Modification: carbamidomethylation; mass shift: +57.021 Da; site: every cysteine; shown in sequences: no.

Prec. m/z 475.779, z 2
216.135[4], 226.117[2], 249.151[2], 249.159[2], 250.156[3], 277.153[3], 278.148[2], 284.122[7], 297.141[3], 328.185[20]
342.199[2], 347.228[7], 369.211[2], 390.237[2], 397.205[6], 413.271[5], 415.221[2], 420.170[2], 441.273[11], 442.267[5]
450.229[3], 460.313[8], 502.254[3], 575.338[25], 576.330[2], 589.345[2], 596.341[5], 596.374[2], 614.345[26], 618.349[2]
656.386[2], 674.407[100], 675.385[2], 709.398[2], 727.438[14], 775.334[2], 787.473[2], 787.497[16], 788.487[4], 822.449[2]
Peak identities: 347.228 = y3, 460.313 = y4, 575.338 = y5, 674.407 = y6, 787.497 = y7, 277.153 = b2, 216.135 = y2-H2O, 249.159 = a2, 328.185 = internal LVD, 342.199 = internal DLI, 441.273 = internal LVDL
Rank 1: YLVDLISK
ID confidence: 99%
Modified residues: none
Formula: C45H75N9O13
Explained intensity: 62%
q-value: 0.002
Species: Homo sapiens
Stretches of unproven order: I6-K8

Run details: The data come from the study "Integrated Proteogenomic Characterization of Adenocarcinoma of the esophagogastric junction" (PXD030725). Sampled organism(s): Homo sapiens. Conditions of this sample: material: esophagogastric junction tissue. Digestion was done with trypsin. Recorded on autoflex.